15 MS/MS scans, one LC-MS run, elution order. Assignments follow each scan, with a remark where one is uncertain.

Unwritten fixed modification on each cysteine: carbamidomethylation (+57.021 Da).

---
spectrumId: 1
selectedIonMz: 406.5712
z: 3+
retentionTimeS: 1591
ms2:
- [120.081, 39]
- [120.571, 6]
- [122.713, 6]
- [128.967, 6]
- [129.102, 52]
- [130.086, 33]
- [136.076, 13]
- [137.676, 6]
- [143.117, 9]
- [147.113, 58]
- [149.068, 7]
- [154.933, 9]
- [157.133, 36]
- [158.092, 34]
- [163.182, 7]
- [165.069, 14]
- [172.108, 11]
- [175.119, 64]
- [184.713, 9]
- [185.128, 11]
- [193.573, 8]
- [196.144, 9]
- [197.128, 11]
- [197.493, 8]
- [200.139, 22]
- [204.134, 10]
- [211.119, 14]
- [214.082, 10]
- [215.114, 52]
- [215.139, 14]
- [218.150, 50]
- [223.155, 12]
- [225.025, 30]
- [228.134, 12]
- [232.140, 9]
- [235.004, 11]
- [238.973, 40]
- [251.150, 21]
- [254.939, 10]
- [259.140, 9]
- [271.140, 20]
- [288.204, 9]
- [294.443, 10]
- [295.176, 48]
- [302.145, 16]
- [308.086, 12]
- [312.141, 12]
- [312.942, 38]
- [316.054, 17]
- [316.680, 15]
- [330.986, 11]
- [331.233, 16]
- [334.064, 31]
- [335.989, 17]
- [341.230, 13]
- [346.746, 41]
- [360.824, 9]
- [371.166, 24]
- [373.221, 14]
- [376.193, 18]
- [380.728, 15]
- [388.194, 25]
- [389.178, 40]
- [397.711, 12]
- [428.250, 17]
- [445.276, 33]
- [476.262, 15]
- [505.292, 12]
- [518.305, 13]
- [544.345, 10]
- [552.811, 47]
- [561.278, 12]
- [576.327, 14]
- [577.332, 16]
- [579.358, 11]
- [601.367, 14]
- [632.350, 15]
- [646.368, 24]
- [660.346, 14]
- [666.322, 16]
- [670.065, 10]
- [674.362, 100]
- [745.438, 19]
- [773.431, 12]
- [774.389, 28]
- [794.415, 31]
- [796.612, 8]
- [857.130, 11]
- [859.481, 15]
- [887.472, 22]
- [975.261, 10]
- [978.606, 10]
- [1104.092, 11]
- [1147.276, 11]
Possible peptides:
1) LAREFGVNLAK (confidence 99%)
Chemical formula: C55H92N16O15
Calculated monoisotopic mass: 1216.6928 Da
Matched intensity: 36%
Protein's organism: Escherichia coli
Order not shown by the fragments: E4-F5
Assignments:
m/z 674.362: b_6
m/z 147.113: y_1
m/z 129.102: y_1-18
m/z 218.150: y_2
m/z 552.811: y_10^2
m/z 120.081: imm. F
m/z 157.133: a_2
m/z 130.086: y_1-17
m/z 445.276: y_4
m/z 646.368: a_6
m/z 200.139: y_2-18
m/z 887.472: b_8
m/z 271.140: internal GVN
m/z 745.438: a_7
m/z 428.250: y_4-17
m/z 331.233: y_3
m/z 859.481: a_8
m/z 601.367: y_6
m/z 341.230: b_3
m/z 773.431: b_7
m/z 185.128: b_2
m/z 544.345: y_5

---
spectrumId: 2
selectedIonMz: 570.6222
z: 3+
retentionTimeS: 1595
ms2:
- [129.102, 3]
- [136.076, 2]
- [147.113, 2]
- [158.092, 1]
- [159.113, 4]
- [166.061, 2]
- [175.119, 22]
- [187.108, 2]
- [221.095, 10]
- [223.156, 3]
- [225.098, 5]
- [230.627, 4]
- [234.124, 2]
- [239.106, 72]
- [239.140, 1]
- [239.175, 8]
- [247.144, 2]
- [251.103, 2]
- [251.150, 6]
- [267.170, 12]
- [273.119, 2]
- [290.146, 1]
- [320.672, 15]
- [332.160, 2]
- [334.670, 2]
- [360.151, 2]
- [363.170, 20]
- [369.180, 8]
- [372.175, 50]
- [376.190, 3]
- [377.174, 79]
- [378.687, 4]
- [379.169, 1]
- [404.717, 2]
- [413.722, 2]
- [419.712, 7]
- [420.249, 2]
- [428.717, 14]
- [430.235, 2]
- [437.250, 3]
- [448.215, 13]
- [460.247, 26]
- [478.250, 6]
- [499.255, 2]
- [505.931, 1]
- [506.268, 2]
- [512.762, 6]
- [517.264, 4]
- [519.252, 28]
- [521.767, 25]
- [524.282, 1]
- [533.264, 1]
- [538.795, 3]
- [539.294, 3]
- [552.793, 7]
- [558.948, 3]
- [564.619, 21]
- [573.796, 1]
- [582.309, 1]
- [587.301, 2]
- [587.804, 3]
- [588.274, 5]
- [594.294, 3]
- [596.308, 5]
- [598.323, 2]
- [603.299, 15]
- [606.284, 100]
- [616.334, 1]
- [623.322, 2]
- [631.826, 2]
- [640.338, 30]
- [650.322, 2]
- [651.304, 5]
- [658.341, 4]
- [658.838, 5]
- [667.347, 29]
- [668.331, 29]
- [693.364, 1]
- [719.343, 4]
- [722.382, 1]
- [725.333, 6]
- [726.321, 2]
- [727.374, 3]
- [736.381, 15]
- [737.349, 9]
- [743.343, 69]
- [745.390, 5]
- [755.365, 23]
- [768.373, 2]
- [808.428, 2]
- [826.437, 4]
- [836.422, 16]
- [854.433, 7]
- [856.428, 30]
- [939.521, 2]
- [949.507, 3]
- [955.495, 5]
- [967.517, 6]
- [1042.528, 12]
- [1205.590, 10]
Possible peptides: no peptide assigned

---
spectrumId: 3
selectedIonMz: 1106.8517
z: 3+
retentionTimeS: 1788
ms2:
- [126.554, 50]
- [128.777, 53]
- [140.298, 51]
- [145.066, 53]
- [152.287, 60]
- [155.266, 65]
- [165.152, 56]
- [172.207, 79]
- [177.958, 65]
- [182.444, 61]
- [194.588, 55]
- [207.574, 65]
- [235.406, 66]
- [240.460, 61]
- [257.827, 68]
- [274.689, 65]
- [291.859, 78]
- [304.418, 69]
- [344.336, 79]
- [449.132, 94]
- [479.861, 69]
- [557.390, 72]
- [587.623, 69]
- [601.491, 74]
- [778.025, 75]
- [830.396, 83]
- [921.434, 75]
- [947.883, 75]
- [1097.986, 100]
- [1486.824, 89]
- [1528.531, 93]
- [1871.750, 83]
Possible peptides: no reliable match

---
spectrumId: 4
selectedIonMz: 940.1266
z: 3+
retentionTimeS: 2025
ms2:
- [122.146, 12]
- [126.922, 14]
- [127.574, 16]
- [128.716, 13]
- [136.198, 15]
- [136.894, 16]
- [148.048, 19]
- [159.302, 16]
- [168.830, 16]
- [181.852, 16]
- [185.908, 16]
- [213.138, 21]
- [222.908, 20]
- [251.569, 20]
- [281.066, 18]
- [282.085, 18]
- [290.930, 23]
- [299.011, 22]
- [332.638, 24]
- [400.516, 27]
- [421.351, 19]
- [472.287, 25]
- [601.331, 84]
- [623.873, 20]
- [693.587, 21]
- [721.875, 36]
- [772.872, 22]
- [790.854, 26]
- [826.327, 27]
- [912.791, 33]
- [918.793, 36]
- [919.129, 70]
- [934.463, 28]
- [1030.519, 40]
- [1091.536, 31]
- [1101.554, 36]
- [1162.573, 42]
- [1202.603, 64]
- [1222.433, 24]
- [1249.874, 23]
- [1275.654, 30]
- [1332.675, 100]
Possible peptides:
1) EITREYEAVAIGHM(ox)TAGGTVDEPISR (confidence 90%)
Chemical formula: C119H192N34O43S
Calculated monoisotopic mass: 2817.3603 Da
Matched intensity: 47%
Protein's organism: Escherichia coli
Order not shown by the fragments: E1-V9, H13-M14, G17-D21, P23-R26
Assignments:
m/z 1332.675: b_12
m/z 601.331: y_5
m/z 919.129: precursor-64^3 isotope
m/z 1202.603: y_12
m/z 1162.573: b_10
m/z 1030.519: y_10
m/z 918.793: precursor-64^3
m/z 1101.554: y_11
m/z 1091.536: b_9
m/z 1275.654: b_11
m/z 472.287: y_4

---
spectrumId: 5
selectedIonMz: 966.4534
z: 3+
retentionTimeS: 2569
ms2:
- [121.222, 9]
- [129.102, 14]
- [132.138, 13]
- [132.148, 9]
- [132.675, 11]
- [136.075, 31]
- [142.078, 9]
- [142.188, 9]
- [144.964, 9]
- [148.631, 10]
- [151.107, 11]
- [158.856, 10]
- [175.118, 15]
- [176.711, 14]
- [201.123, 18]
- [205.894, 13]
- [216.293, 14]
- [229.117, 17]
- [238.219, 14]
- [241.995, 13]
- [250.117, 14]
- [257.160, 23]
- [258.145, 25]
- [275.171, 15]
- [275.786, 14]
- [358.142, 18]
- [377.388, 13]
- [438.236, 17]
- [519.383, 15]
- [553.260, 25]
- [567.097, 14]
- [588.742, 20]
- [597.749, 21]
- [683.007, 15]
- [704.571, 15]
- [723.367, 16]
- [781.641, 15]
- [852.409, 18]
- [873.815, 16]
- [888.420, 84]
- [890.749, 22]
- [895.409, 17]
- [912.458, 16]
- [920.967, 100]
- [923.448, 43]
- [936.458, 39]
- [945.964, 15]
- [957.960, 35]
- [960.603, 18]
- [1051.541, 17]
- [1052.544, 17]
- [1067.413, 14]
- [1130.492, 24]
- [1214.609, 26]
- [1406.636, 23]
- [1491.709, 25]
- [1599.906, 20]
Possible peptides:
1) EVM(ox)EYHNFQLVNYYKAEAVDYQK (confidence 99%)
Chemical formula: C132H189N31O41S
Calculated monoisotopic mass: 2896.3378 Da
Matched intensity: 40%
Protein's organism: Escherichia coli
Order not shown by the fragments: E1-V2, M3-Q9, L10-V11, N12-Y13, A18-V19, Q22-K23
Assignments:
m/z 923.448: y_8
m/z 136.075: imm. Y
m/z 1214.609: y_10
m/z 1491.709: y_12
m/z 553.260: y_4
m/z 258.145: y_2-17
m/z 1130.492: b_9-64
m/z 1406.636: b_11
m/z 257.160: y_2-18
m/z 597.749: b_9^2
m/z 588.742: b_9-18^2
m/z 358.142: b_3-18
m/z 852.409: y_7
m/z 201.123: a_2
m/z 1052.544: y_9 isotope
m/z 438.236: y_3
m/z 229.117: b_2
m/z 1051.541: y_9
m/z 723.367: y_6
m/z 275.171: y_2
m/z 129.102: y_1-18

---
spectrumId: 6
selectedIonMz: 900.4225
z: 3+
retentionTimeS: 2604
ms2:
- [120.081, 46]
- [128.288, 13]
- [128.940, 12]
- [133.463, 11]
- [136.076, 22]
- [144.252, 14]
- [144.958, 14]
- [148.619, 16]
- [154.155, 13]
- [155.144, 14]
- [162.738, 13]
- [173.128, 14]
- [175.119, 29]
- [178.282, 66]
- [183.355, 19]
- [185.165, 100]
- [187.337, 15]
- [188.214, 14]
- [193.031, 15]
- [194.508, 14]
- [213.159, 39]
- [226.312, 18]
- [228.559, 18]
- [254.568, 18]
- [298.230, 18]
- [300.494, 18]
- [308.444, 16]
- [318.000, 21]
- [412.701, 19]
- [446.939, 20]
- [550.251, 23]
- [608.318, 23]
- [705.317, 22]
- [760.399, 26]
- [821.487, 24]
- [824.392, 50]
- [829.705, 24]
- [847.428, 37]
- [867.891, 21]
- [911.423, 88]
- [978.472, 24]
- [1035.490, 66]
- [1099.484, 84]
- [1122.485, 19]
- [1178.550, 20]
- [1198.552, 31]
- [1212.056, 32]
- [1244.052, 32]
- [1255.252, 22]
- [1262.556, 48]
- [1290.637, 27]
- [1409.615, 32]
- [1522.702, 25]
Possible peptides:
1) IVEENGEKFMLFYGMSSESAM(ox)KR (confidence 90%)
Chemical formula: C117H183N29O38S3
Calculated monoisotopic mass: 2698.2441 Da
Matched intensity: 64%
Protein's organism: Escherichia coli
Order not shown by the fragments: I1-V2, E3-M10, G14-M15, S17-E18, S19-K22
Assignments:
m/z 185.165: a_2
m/z 911.423: y_8
m/z 1099.484: y_10
m/z 1035.490: y_10-64
m/z 824.392: y_7
m/z 1262.556: y_11
m/z 120.081: imm. F
m/z 213.159: b_2
m/z 847.428: y_8-64
m/z 1244.052: y_21^2
m/z 1409.615: y_12
m/z 1212.056: y_21-64^2
m/z 1198.552: y_11-64
m/z 175.119: y_1
m/z 1290.637: b_11
m/z 760.399: y_7-64
m/z 1522.702: y_13
m/z 829.705: y_21^3
m/z 978.472: y_9-64
m/z 550.251: y_10^2
m/z 608.318: y_5
m/z 705.317: y_12^2
m/z 136.076: imm. Y
m/z 412.701: y_7^2

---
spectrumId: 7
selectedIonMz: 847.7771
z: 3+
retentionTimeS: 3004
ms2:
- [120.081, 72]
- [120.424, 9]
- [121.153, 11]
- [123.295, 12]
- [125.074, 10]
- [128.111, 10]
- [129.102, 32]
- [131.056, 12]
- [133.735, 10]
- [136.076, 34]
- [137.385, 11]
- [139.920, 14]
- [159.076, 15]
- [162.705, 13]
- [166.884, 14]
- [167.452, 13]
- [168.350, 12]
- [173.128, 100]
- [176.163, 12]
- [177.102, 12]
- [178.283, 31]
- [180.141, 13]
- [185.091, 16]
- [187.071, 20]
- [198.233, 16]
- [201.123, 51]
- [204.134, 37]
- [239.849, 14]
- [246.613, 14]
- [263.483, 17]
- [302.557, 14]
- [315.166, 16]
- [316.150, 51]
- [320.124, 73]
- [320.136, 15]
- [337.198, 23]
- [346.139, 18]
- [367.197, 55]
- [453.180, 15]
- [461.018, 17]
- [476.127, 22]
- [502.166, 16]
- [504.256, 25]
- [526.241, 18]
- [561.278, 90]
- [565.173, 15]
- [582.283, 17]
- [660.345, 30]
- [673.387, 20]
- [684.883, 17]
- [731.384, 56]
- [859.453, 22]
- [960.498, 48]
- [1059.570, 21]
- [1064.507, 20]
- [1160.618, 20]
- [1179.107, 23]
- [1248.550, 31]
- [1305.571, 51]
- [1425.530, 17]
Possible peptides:
1) SIDVKDKSLYMTTVTADNILEGK (confidence 90%)
Chemical formula: C110H185N27O39S
Calculated monoisotopic mass: 2540.3044 Da
Matched intensity: 31%
Protein's organism: Escherichia coli
Order not shown by the fragments: S1-I2, V4-T12, A16-D17, N18-E21, G22-K23
Assignments:
m/z 173.128: a_2
m/z 316.150: b_3
m/z 201.123: b_2
m/z 960.498: y_9
m/z 204.134: y_2
m/z 136.076: imm. Y
m/z 129.102: y_1-18
m/z 337.198: y_6^2
m/z 859.453: y_8
m/z 1059.570: y_10
m/z 1160.618: y_11
m/z 673.387: y_6
m/z 315.166: y_3-18

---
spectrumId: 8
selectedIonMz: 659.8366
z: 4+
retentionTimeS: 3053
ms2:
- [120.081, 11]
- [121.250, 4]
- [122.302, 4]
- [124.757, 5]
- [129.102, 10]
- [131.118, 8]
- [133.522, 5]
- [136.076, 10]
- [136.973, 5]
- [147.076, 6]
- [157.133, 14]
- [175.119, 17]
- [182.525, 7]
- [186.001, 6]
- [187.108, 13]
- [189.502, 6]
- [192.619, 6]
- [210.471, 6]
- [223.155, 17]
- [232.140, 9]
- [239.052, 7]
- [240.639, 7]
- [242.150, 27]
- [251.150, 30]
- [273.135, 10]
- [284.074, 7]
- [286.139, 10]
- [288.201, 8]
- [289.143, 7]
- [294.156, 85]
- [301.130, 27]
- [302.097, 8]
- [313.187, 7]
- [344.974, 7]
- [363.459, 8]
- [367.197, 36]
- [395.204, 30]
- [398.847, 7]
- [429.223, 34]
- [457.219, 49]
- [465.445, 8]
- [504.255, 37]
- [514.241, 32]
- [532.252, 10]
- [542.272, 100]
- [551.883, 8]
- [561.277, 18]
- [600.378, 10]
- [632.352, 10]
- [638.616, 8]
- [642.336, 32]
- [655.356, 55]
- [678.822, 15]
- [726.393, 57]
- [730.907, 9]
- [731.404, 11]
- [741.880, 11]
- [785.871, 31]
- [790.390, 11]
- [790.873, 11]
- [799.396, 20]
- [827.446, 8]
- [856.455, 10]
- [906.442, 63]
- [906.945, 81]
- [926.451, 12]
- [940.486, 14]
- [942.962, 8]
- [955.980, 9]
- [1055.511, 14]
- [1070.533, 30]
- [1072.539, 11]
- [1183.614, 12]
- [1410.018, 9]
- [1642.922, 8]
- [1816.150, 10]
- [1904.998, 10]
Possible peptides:
1) IQAVDRQEDKLADDVDVAIFYGR (confidence 99%)
Chemical formula: C115H182N32O39
Calculated monoisotopic mass: 2635.3242 Da
Matched intensity: 41%
Protein's organism: Escherichia coli
Order not shown by the fragments: I1-Q2, V4-E8, L11-D13, V15-D16
Assignments:
m/z 542.272: y_4
m/z 906.945: b_16^2 isotope
m/z 906.442: b_16^2
m/z 726.393: y_6
m/z 655.356: y_5
m/z 395.204: y_3
m/z 242.150: b_2
m/z 799.396: b_14^2
m/z 175.119: y_1
m/z 1055.511: b_9
m/z 940.486: b_8
m/z 1183.614: b_10
m/z 120.081: imm. F
m/z 741.880: b_13^2
m/z 790.390: b_14-18^2
m/z 136.076: imm. Y
m/z 286.139: internal AVD
m/z 955.980: b_17^2
m/z 232.140: y_2
m/z 302.097: internal ADD
m/z 313.187: b_3

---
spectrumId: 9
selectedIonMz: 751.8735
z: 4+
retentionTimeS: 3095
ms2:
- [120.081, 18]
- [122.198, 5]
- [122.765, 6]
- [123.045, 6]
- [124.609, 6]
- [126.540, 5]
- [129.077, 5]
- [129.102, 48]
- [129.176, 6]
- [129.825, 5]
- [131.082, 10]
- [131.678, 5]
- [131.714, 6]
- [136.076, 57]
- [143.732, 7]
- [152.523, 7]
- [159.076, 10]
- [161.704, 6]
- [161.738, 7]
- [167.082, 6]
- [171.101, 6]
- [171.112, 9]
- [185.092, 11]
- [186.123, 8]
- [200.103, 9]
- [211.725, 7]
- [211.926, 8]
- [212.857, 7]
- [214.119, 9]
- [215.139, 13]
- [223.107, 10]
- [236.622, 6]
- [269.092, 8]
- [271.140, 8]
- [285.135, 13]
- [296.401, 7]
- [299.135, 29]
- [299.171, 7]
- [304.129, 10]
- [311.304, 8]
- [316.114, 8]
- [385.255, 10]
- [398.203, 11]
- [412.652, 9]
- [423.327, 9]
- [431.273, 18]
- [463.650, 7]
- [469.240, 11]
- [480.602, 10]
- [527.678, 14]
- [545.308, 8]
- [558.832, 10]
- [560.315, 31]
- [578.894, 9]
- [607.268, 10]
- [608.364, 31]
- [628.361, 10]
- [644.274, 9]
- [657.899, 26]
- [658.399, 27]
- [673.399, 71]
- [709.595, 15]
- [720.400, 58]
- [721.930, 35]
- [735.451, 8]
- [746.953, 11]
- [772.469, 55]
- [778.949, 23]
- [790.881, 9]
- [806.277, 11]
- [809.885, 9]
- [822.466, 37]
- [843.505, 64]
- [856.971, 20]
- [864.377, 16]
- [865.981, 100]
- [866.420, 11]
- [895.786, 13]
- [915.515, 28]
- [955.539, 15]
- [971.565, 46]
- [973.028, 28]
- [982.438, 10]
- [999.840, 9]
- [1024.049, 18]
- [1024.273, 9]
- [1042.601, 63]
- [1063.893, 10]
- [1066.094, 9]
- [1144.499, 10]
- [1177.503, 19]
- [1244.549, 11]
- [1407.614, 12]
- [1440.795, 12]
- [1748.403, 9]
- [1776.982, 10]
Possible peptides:
1) ASYTM(ox)EFLKYDEAPSNVAQAVIEARGK (confidence 90%)
Chemical formula: C132H206N34O44S
Calculated monoisotopic mass: 3003.4648 Da
Matched intensity: 42%
Protein's organism: Escherichia coli
Order not shown by the fragments: A1-S2, Y3-A13, P14-S15, N16-V17, A24-K27
Assignments:
m/z 673.399: y_6
m/z 843.505: y_8
m/z 1042.601: y_10
m/z 720.400: y_14^2
m/z 136.076: imm. Y
m/z 772.469: y_7
m/z 129.102: y_1-18
m/z 971.565: y_9
m/z 560.315: y_5
m/z 299.135: internal PSN
m/z 431.273: y_4
m/z 120.081: imm. F
m/z 469.240: internal PSNVA
m/z 398.203: internal PSNV
m/z 304.129: b_3-18
m/z 159.076: b_2
m/z 628.361: y_12^2
m/z 131.082: a_2
m/z 480.602: y_14^3
m/z 186.123: y_2-18
m/z 271.140: internal AQA
m/z 316.114: internal DEA
m/z 299.171: internal VAQ

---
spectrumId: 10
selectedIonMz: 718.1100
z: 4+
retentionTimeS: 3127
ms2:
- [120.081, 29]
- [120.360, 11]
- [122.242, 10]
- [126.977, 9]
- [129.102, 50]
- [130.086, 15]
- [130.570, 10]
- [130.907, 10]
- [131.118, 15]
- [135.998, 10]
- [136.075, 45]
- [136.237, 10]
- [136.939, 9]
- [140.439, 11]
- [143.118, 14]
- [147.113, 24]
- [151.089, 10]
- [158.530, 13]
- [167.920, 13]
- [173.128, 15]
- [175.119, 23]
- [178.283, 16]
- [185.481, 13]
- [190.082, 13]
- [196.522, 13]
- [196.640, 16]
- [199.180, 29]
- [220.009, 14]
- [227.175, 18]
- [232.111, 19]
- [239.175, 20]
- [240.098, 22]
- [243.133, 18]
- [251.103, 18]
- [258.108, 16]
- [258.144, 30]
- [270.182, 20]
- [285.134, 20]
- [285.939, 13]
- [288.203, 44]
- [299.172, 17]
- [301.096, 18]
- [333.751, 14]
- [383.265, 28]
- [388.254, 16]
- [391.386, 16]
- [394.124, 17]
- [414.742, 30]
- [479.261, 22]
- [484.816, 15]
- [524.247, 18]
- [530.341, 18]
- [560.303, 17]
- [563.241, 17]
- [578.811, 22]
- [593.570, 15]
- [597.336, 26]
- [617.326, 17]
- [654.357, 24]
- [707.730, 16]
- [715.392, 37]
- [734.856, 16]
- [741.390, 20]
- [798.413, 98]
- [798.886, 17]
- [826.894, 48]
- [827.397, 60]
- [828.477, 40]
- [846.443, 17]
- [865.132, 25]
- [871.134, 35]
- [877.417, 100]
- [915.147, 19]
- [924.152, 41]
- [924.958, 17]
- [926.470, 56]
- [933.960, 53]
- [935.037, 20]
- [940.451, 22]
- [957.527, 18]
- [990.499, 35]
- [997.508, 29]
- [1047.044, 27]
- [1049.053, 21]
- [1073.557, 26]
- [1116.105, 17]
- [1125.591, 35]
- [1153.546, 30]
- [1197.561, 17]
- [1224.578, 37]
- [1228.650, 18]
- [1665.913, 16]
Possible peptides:
1) YDDNIGVIILTGAGDKAFCSGGDQKVR (confidence 90%)
Chemical formula: C123H197N35O42S
Calculated monoisotopic mass: 2868.4076 Da
Matched intensity: 29%
Protein's organism: Escherichia coli
Order not shown by the fragments: Y1-D3, N4-V7, G12-K16, F18-C19, S20-D23, Q24-V26
Assignments:
m/z 877.417: y_17^2
m/z 827.397: y_16^2 isotope
m/z 933.960: y_18^2
m/z 826.894: y_16^2
m/z 136.075: imm. Y
m/z 1224.578: y_11
m/z 990.499: y_19^2
m/z 1153.546: y_10
m/z 120.081: imm. F
m/z 383.265: internal IGVI
m/z 1047.044: y_20^2
m/z 175.119: y_1
m/z 270.182: internal IGV
m/z 251.103: a_2
m/z 530.341: y_4
m/z 924.958: y_18-18^2
m/z 394.124: b_3
m/z 846.443: y_8

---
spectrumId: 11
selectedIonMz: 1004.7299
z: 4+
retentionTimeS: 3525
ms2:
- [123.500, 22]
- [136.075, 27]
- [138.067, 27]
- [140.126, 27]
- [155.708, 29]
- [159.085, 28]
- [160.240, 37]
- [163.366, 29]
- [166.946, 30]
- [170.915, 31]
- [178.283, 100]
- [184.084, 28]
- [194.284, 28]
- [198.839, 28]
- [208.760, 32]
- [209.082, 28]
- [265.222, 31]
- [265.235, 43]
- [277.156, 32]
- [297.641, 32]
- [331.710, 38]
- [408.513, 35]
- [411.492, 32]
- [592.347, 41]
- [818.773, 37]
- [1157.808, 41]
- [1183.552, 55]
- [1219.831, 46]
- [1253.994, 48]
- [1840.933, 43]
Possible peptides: unassigned

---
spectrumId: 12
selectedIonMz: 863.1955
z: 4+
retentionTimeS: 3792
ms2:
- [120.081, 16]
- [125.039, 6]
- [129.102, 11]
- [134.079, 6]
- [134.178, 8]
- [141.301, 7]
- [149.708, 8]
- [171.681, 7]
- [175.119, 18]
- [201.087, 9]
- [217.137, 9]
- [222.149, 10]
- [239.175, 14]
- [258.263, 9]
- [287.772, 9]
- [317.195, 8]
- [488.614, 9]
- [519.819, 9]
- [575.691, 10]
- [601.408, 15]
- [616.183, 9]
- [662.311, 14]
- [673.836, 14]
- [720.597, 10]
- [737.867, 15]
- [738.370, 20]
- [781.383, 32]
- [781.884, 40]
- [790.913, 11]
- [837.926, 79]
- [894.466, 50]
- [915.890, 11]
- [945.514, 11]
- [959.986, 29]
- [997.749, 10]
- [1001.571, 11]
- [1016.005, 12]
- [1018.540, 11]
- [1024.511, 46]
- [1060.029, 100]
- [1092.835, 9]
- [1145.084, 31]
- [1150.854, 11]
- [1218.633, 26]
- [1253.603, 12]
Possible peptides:
1) KIVFLGAGSAGCGIAEMIISQTQREGLSEEAAR (confidence 99%)
Chemical formula: C146H245N43O49S2
Calculated monoisotopic mass: 3448.7443 Da
Matched intensity: 71%
Protein's organism: Escherichia coli
Order not shown by the fragments: K1-L5, G6-A10, T22-L27, S28-E30
Assignments:
m/z 1060.029: y_19^2
m/z 837.926: y_15^2
m/z 894.466: y_16^2
m/z 1024.511: y_18^2
m/z 781.884: y_14^2 isotope
m/z 781.383: y_14^2
m/z 1145.084: y_21^2
m/z 959.986: y_17^2
m/z 1218.633: b_13
m/z 738.370: y_13^2 isotope
m/z 175.119: y_1
m/z 120.081: imm. F
m/z 601.408: b_5
m/z 737.867: y_13^2
m/z 673.836: y_12^2
m/z 662.311: y_6
m/z 1253.603: y_23^2
m/z 1001.571: b_11
m/z 201.087: internal AE
m/z 317.195: y_3

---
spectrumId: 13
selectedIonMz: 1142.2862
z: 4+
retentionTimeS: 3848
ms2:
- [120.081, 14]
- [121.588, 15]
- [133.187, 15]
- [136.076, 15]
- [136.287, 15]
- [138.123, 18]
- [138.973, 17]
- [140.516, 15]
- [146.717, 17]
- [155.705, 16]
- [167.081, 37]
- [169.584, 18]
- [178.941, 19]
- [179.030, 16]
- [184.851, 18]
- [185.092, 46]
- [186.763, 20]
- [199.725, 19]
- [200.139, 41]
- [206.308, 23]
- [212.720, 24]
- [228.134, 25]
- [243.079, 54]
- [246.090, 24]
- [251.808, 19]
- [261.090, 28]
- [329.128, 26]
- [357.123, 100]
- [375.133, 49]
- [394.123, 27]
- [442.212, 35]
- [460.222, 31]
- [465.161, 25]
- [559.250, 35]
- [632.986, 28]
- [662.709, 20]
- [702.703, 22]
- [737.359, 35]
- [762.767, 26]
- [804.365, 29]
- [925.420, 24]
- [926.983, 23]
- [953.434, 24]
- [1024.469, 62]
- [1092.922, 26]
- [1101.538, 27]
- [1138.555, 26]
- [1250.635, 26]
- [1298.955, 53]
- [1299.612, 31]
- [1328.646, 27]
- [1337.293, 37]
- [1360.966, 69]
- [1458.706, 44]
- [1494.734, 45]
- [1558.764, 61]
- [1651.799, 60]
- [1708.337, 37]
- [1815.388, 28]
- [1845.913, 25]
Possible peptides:
1) EMNIADYDAELWQAMEQEKVRQEEHIELIASENYTSPR (confidence 60%)
2) something else (confidence 40%)
Assignments:
m/z 357.123: b_3-18
m/z 1024.469: y_9
m/z 243.079: b_2-18
m/z 375.133: b_3
m/z 1458.706: y_24^2
m/z 737.359: y_6
m/z 559.250: b_5
m/z 261.090: b_2
m/z 394.123: internal DYD
m/z 1328.646: y_22^2
m/z 1250.635: y_11
m/z 465.161: internal ADYD
m/z 953.434: y_8
m/z 136.076: imm. Y

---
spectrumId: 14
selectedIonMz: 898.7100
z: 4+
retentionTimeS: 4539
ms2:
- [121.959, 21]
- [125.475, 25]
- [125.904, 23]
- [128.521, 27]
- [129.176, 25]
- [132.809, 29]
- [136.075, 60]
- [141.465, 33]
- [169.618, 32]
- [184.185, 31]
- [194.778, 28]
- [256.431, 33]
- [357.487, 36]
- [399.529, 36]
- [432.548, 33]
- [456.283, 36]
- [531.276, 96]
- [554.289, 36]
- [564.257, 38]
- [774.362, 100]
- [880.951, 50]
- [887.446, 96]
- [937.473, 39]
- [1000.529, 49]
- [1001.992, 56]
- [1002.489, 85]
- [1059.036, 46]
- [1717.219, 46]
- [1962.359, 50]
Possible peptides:
1) DKLVSSEVKSAVEQQMNELLAEYLLENPTDAK (confidence 60%)
2) something else (confidence 40%)
Assignments:
m/z 774.362: y_7
m/z 887.446: y_8
m/z 531.276: y_5
m/z 1002.489: b_18^2 isotope
m/z 136.075: imm. Y
m/z 1001.992: b_18^2
m/z 1000.529: y_9
m/z 937.473: b_17^2
m/z 456.283: b_4

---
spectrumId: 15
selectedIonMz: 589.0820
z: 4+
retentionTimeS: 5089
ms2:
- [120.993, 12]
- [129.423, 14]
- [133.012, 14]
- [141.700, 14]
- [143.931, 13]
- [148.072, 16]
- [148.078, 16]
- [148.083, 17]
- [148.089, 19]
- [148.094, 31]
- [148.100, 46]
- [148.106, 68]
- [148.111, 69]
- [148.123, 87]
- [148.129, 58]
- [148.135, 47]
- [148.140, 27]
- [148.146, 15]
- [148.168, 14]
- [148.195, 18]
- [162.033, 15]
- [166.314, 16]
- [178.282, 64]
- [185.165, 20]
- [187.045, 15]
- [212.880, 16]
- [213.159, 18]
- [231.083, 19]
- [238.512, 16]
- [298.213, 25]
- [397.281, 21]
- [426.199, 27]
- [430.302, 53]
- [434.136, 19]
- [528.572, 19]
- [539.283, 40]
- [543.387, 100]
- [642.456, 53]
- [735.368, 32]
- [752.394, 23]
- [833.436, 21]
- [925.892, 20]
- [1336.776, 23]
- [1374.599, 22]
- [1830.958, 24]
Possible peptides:
1) (pyro)-QAKDIMDAGKLVTDELVIALVK (confidence 90%)
Chemical formula: C105H181N25O33S
Calculated monoisotopic mass: 2352.2974 Da
Matched intensity: 26%
Protein's organism: Escherichia coli
Order not shown by the fragments: Q1-D4, M6-D14, E15-L16, A19-K22
Assignments:
m/z 543.387: y_5
m/z 642.456: y_6
m/z 430.302: y_4
m/z 539.283: b_5
m/z 735.368: b_14^2
m/z 426.199: b_4
m/z 298.213: internal IAL
m/z 397.281: internal LVIA

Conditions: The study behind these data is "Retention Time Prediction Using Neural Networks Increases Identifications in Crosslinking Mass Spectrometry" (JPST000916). Organism: Escherichia coli. Experimental condition: material: Fanconi anaemia monoubiquitin ligase complex; extract: SCX fractionation; fraction: SCX 17. The sample was digested using trypsin. MS used: Q Exactive.